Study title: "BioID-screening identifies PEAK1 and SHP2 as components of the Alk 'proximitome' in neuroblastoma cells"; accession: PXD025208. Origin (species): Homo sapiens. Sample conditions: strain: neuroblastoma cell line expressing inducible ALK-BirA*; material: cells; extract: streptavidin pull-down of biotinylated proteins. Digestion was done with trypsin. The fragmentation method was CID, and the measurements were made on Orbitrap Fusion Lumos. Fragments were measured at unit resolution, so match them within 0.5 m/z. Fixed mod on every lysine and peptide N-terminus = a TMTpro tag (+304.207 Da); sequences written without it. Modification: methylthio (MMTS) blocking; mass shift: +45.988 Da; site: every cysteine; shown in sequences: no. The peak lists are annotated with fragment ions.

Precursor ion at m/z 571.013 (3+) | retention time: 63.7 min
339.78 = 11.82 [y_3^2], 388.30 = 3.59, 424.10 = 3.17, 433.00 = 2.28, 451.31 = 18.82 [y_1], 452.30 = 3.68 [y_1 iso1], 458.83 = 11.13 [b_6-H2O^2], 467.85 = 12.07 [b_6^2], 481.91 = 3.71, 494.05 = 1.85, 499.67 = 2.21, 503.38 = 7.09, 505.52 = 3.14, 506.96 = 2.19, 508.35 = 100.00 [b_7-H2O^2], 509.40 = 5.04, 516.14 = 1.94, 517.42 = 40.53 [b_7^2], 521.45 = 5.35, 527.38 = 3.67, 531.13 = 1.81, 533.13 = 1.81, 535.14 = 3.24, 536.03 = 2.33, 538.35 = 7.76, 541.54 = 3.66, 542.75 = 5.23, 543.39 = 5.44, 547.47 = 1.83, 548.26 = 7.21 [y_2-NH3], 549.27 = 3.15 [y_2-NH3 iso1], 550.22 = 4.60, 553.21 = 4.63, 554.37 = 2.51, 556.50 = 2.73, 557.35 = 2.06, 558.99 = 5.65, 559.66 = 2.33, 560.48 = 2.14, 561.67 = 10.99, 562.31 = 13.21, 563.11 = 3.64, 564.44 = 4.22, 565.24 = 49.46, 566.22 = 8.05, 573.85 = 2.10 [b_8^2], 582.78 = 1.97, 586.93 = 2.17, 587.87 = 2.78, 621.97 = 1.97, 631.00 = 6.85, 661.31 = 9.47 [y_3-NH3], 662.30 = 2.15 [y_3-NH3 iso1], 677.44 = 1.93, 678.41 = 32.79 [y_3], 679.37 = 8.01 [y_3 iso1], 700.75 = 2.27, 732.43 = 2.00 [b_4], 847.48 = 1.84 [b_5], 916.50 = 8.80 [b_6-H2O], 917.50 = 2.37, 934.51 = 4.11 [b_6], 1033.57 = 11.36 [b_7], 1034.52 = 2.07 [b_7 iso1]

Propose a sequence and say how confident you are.
LNVTDSVINK
Confidence: 99%

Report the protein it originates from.
Serine/threonine-protein kinase RIO1 (RIOK1, Q9BRS2), residues 125 to 134.

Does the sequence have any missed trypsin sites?
No site was missed.

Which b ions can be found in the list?
b4, b5, b6, b7 and b8.